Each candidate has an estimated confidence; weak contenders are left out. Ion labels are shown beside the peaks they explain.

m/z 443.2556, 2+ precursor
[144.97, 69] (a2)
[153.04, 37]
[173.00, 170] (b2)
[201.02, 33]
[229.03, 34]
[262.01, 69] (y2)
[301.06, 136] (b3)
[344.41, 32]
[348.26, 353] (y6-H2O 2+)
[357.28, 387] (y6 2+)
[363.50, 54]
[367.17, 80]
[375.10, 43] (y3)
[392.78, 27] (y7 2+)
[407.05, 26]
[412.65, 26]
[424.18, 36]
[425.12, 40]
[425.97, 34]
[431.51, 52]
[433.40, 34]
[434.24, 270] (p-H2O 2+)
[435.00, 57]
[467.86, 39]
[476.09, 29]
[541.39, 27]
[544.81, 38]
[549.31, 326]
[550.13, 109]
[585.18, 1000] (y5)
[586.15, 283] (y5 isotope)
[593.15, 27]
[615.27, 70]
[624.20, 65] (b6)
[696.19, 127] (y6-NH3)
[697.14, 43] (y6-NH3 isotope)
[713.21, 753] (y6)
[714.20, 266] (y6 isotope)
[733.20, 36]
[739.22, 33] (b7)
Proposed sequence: TAQPLLDK
Match confidence: 0.99
Molecular formula: C39H68N10O13 | Theoretical neutral mass: 884.4967 Da | Bonds covered: 6 of 7 | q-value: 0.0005 | Protein's organism: Ceratopteris richardii | Order taken from the database: P4-L5

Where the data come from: Organism: Ceratopteris richardii. The sample: run type: fraction series; material: frond extract; extract: native extract, size exclusion chromatography. Protein cleavage by trypsin. For these measurements the instrument was Orbitrap Fusion. Fragment m/z values are accurate only to about 0.5.